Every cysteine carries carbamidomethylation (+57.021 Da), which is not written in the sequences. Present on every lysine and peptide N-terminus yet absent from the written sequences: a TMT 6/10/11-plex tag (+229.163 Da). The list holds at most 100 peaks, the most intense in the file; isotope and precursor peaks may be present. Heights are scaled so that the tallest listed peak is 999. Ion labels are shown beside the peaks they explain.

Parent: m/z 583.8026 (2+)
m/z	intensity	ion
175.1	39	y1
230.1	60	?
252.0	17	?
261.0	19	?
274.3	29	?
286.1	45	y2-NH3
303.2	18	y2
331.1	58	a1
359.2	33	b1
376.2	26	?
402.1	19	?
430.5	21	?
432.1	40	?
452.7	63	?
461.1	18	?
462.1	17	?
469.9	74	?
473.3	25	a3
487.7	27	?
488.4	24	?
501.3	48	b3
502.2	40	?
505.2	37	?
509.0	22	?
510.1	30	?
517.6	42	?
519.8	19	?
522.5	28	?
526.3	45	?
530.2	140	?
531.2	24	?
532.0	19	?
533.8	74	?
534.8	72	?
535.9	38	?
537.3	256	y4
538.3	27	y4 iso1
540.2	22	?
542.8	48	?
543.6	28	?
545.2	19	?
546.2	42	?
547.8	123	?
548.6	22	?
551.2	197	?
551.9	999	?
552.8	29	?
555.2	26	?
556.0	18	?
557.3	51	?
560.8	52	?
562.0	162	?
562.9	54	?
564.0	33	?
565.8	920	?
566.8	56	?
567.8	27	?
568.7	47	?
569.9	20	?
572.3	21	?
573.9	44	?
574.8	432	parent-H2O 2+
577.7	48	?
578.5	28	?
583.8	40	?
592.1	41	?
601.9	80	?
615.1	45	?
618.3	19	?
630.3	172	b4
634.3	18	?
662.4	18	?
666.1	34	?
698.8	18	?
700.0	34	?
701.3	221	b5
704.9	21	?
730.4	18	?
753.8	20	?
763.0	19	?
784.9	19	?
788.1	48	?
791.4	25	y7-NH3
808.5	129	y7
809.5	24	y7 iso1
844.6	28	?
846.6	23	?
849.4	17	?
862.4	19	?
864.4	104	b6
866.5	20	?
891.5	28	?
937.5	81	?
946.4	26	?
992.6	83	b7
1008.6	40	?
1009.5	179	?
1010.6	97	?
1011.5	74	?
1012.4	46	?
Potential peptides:
1. EAAEAYQR	98%
Modified residues: only the fixed ones; Error: -2.1 ppm; Matched intensity: 24%; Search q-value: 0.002; Measured neutral mass: 1165.591 Da

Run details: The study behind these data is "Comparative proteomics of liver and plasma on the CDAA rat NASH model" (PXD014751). The specimen is from Rattus norvegicus. Experimental condition: strain: Han Wistar (RjHan:WI); time: 12 weeks on diet; diet: CDAA and CSAA animals mixed in one TMT plex. Protein digestion was performed with trypsin. Peptides were fragmented with CID and the spectra were recorded on Orbitrap Fusion Lumos. Fragment tolerance: 0.5 m/z.